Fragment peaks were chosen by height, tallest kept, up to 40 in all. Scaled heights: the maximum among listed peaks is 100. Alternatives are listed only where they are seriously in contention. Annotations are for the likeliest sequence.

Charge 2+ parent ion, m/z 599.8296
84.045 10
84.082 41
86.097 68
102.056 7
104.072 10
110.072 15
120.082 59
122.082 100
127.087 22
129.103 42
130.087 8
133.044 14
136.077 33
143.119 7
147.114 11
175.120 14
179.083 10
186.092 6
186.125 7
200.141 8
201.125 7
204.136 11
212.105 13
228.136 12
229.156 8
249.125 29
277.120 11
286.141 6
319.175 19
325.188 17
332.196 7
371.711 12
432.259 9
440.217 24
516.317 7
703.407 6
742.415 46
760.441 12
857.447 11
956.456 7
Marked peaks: 147.114 [y(1)] | 204.136 [y(2)] | 332.196 [y(3)] | 516.317 [y(5)] | 742.415 [y(7)] | 371.711 [y(7)^2+] | 857.447 [y(8)] | 129.103 [y(1)-H2O] | 130.087 [y(1)-NH3] | 186.125 [y(2)-H2O] | 212.105 [b(2)-NH3] | 325.188 [b(3)-NH3] | 440.217 [b(4)-NH3] | 286.141 [internal GLD] | 84.045 [Imm-E-H2O] | 84.082 [Imm-K-NH3] | 86.097 [Imm-L/I] | 102.056 [Imm-E]
Candidate peptides:
#1 K[Carbamyl]GLDPEALQGK, probability 60%
#2 [Carbamyl]-KGLDPEALQGK, probability 20%
#3 anything else, probability 20%
Too few site-determining ions to place the modification firmly.
Neutral mass: 1197.645 Da

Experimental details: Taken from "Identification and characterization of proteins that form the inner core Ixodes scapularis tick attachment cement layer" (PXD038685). Species in the dataset: Ixodes scapularis and Oryctolagus cuniculus. Conditions of this sample: extract: urea protein extract, trypsin digest. Cleavage enzyme: trypsin. Acquisition instrument: Q Exactive HF.